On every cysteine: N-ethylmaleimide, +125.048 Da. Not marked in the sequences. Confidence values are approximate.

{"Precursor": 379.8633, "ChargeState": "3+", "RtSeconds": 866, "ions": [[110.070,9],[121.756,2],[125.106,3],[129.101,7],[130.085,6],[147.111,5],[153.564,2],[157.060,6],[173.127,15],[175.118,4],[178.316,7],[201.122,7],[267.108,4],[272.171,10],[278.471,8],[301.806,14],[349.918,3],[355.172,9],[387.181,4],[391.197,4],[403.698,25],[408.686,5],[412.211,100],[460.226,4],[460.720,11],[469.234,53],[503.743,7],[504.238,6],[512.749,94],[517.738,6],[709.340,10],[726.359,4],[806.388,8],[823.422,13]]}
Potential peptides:
1. LSNPN(-17.03)GGSRPR	25%
2. something else	75%
Annotated peaks:
175.118  y_1
272.171  y_2
726.359  y_7
823.422  y_8
469.234  y_9++
512.749  y_10++
201.122  b_2
412.211  b_4
709.340  y_7-NH3
355.172  y_7-NH3++
806.388  y_8-NH3
403.698  y_8-NH3++
460.226  y_9-H2O++
460.720  y_9-NH3++
503.743  y_10-H2O++
504.238  y_10-NH3++
173.127  a_2

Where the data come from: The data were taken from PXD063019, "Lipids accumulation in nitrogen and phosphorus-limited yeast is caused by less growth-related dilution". The study's record names Yarrowia lipolytica and Rhodotorula toruloides. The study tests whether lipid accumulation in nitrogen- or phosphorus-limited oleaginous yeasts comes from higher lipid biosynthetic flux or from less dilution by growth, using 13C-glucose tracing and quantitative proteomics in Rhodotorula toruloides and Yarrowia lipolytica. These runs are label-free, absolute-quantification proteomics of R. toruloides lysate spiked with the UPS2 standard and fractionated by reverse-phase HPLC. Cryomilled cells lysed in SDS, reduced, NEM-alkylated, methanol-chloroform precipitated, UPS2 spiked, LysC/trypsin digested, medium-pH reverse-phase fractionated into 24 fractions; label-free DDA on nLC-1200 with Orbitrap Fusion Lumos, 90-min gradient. The proteins were cleaved with trypsin. Fragmentation used: HCD.